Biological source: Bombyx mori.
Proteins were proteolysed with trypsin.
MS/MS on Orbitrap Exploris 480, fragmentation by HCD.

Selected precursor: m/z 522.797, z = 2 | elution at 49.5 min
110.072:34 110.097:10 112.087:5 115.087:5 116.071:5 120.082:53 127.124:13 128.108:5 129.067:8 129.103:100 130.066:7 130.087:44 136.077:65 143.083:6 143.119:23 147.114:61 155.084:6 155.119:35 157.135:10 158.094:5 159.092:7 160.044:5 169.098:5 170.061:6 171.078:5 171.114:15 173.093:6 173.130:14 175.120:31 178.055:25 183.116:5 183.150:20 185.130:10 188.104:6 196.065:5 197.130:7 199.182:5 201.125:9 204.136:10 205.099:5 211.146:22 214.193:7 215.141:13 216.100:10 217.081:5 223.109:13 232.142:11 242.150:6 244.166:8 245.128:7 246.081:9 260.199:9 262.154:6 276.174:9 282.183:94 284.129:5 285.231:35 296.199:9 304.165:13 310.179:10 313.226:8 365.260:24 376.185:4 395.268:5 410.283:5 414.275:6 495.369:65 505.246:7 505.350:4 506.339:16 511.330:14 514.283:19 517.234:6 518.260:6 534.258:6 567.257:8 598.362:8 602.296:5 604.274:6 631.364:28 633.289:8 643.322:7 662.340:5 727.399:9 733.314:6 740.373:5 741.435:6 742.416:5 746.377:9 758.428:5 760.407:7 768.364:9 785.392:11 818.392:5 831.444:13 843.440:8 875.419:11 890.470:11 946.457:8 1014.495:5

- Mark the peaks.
  147.114 (y1+ +K), 260.199 (y2+ +I), 414.275 (y4+ +PG), 511.330 (y5+ +P), 598.362 (y6+ +S), 727.399 (y7+ +E), 890.470 (y8+ +Y), 155.119 (b1+ +(+26.02)-K), 534.258 (b4+ +YES), 785.392 (b7+ +PPG), 129.103 (y1-H2O+), 130.087 (y1-NH3+), 517.234 (b4-NH3+), 768.364 (b7-NH3+), 127.124 (a1+), 514.283 (p-NH3++), 136.077 (immonium Y)

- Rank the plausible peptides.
  (+26.02)-KYESPPGIK (prob. 0.90)

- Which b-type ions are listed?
  b1, b4 and b7.

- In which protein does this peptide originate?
  Apolipophorin protein (I, G1UIS8), residues 99 to 107.

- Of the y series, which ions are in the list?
  y1, y2, y4, y5, y6, y7 and y8.

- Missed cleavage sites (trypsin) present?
  The peptide has 1, after K1.